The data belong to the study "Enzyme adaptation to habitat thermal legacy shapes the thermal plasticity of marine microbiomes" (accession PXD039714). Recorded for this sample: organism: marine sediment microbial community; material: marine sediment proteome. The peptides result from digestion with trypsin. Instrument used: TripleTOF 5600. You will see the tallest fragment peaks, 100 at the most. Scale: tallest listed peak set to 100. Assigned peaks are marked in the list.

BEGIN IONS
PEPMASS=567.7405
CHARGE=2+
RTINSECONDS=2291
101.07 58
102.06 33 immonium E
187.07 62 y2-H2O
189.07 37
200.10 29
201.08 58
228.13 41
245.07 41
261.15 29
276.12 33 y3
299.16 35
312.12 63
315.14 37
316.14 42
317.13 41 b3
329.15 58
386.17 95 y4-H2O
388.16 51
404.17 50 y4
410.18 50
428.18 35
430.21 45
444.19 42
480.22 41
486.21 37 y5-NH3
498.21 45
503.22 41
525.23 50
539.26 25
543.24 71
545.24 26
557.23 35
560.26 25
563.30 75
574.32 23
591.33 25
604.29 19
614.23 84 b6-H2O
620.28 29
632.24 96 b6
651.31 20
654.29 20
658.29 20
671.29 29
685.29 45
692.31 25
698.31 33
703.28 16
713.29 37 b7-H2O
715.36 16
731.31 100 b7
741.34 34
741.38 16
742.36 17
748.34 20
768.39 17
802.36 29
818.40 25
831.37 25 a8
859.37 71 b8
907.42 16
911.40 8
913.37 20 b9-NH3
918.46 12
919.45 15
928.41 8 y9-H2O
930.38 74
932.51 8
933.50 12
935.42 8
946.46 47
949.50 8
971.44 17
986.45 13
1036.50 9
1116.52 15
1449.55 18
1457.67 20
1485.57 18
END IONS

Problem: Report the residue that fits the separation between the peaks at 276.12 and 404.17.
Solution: Observed 128.05, residue mass 128.06, matched to glutamine (Q).

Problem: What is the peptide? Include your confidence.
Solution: GMQADEVQAEG (99%)

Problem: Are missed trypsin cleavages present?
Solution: There are none.

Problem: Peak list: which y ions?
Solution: y3 and y4.

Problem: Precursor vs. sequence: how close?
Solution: Since the calculated m/z is 567.7402, the error works out to +0.5 ppm.

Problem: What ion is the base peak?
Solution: mz=731.31; ion=b7; description=the first 7 residues (GMQADEV), charge 1+